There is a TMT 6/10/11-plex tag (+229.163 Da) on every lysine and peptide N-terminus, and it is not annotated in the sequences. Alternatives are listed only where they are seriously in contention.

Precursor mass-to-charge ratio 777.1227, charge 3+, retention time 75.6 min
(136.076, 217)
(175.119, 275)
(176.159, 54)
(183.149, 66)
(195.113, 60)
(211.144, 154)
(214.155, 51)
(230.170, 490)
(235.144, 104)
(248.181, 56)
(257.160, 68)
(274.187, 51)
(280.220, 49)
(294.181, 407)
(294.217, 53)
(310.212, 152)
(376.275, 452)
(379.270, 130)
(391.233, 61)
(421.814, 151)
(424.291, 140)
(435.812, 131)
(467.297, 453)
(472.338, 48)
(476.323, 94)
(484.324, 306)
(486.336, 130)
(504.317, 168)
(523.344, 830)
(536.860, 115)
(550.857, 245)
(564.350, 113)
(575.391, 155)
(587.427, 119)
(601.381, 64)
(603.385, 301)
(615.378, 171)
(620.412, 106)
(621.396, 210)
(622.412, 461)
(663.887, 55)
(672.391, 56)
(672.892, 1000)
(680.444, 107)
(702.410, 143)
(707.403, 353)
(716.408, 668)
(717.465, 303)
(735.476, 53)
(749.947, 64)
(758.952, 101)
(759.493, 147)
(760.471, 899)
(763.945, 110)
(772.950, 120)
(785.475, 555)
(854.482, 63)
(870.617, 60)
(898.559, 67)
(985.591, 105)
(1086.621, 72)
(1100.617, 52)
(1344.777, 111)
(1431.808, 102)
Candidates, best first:
1. KLGLTEEDSIYVFK (prob. 0.99)
Chemical formula: C100[13C]12H180N19[15N]3O30
Theoretical neutral mass: 2328.3549 Da
Matched intensity: 53%
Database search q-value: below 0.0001
Protein match: Calsequestrin (CASQ1, A0A9L0SWM0)
Position in protein: 120-133
Observed mass: 2328.346 Da
Order not shown by the fragments: L2-G3
Peak assignments:
(136.076, 217) "immonium Y"
(175.119, 275) "unassigned"
(176.159, 54) "unassigned"
(183.149, 66) "unassigned"
(195.113, 60) "unassigned"
(211.144, 154) "unassigned"
(214.155, 51) "unassigned"
(230.170, 490) "intact tag"
(235.144, 104) "unassigned"
(248.181, 56) "unassigned"
(257.160, 68) "unassigned"
(274.187, 51) "unassigned"
(280.220, 49) "unassigned"
(294.181, 407) "unassigned"
(294.217, 53) "b1++"
(310.212, 152) "unassigned"
(376.275, 452) "y1"
(379.270, 130) "b3++"
(391.233, 61) "unassigned"
(421.814, 151) "unassigned"
(424.291, 140) "unassigned"
(435.812, 131) "b4++"
(467.297, 453) "unassigned"
(472.338, 48) "unassigned"
(476.323, 94) "unassigned"
(484.324, 306) "unassigned"
(486.336, 130) "b5++"
(504.317, 168) "unassigned"
(523.344, 830) "y2"
(536.860, 115) "unassigned"
(550.857, 245) "b6++"
(564.350, 113) "unassigned"
(575.391, 155) "unassigned"
(587.427, 119) "b1"
(601.381, 64) "unassigned"
(603.385, 301) "unassigned"
(615.378, 171) "b7++"
(620.412, 106) "unassigned"
(621.396, 210) "unassigned"
(622.412, 461) "y3"
(663.887, 55) "b8-H2O++"
(672.391, 56) "unassigned"
(672.892, 1000) "b8++"
(680.444, 107) "unassigned"
(702.410, 143) "unassigned"
(707.403, 353) "b9-H2O++"
(716.408, 668) "b9++"
(717.465, 303) "unassigned"
(735.476, 53) "unassigned"
(749.947, 64) "unassigned"
(758.952, 101) "unassigned"
(759.493, 147) "unassigned"
(760.471, 899) "unassigned"
(763.945, 110) "b10-H2O++"
(772.950, 120) "b10++"
(785.475, 555) "y4"
(854.482, 63) "b11++"
(870.617, 60) "b4"
(898.559, 67) "y5"
(985.591, 105) "y6"
(1086.621, 72) "unassigned"
(1100.617, 52) "y7"
(1344.777, 111) "b8"
(1431.808, 102) "b9"

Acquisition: Sample organism: Equus caballus. Snap-frozen gluteal muscle in RIPA buffer; FASP trypsin digest; C18 desalting; TMT10 labelling, pooled; OFFGEL fractionation into 12 fractions; EASY-nLC 1200 C18 nano-LC; Q Exactive HF-X, top 20 HCD. Sample details: strain: Warmblood; material: gluteus medius muscle; mixed groups: myofibrillar myopathy and control horses in one TMT10 set; extract: RIPA buffer protein extract, tryptic peptides. Protein digestion was performed with trypsin.